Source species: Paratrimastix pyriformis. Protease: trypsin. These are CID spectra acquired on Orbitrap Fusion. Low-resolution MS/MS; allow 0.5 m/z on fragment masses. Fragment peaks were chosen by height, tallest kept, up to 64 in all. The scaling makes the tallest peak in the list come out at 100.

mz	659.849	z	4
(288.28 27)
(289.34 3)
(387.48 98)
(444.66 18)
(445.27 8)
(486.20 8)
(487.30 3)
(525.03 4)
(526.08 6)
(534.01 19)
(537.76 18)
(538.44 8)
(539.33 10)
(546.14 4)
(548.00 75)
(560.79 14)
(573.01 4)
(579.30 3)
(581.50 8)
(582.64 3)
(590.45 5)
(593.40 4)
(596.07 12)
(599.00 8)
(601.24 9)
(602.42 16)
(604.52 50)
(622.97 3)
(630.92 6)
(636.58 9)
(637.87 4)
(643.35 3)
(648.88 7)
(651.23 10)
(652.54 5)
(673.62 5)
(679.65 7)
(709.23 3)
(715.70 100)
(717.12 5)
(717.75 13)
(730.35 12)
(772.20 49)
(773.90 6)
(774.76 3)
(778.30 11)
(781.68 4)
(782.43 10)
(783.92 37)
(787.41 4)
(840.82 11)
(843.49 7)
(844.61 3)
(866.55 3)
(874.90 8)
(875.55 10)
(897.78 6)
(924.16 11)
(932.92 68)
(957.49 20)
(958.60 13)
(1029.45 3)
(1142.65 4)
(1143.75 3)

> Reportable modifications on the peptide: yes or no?
Yes. What should be reported: a TMT 6/10/11-plex tag on the N-terminus.

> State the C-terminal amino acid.
Arginine (R).

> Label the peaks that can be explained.
288.28 = y2, 546.14 = y4, 387.48 = y6++, 444.66 = y7++, 537.76 = y9++, 602.42 = y10++, 715.70 = y12++, 772.20 = y13++, 840.82 = y14++, 560.79 = y14+++, 599.00 = y15+++, 636.58 = y16+++, 601.24 = b3, 730.35 = b4, 843.49 = b5, 957.49 = b6, 548.00 = b7++, 604.52 = b8++, 717.75 = b10++, 782.43 = b11++, 874.90 = b13++, 932.92 = b14++, 783.92 = b18+++, 844.61 = b5 M+1, 958.60 = b6 M+1

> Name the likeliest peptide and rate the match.
[TMT6plex]-LEEELNHLLLEADDAREELR
Match probability: 99%
Runners-up: nothing close

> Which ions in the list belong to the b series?
b3, b4, b5, b6, b7, b8, b10, b11, b13, b14 and b18.

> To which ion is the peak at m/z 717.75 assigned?
The ion b10++ accounts for m/z 717.75: the first 10 residues (LEEELNHLLL), charge 2+.